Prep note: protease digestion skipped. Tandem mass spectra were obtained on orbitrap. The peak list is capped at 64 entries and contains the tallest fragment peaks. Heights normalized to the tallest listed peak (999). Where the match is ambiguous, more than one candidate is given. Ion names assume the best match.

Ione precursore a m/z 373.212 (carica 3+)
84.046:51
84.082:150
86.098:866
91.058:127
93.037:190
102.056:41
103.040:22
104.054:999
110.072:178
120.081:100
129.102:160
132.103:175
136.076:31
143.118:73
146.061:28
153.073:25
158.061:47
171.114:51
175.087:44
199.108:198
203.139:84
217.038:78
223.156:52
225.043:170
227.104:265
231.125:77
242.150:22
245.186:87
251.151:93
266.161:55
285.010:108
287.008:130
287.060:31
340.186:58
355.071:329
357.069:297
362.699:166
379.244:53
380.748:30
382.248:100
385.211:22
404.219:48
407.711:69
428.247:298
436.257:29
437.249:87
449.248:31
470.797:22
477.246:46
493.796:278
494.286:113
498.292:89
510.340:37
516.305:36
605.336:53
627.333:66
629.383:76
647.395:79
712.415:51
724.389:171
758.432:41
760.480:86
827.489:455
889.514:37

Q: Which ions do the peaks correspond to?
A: 84.046 -> imm E-H2O; 84.082 -> imm K-NH3; 86.098 -> imm L/I; 102.056 -> imm E; 104.054 -> imm M; 110.072 -> imm H; 132.103 -> y1; 245.186 -> y2; 340.186 -> int(PEL); 379.244 -> int(LHK); 380.748 -> y6++; 382.248 -> y3; 436.257 -> y7-H2O++; 477.246 -> int(PELH); 493.796 -> y8++; 510.340 -> y4; 516.305 -> int(LHKH); 605.336 -> int(PELHK); 647.395 -> y5; 760.480 -> y6; 889.514 -> y7

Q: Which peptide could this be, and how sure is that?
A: MPELHKHIL [very strong]

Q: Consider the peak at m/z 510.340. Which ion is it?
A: The annotation at m/z 510.340 is y4, which stands for the last 4 residues (KHIL), charge 1+.

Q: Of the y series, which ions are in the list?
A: y1, y2, y3, y4, y5, y6, y7 and y8.

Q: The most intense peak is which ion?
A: For m/z 104.054, the assignment is imm M: the immonium ion of methionine.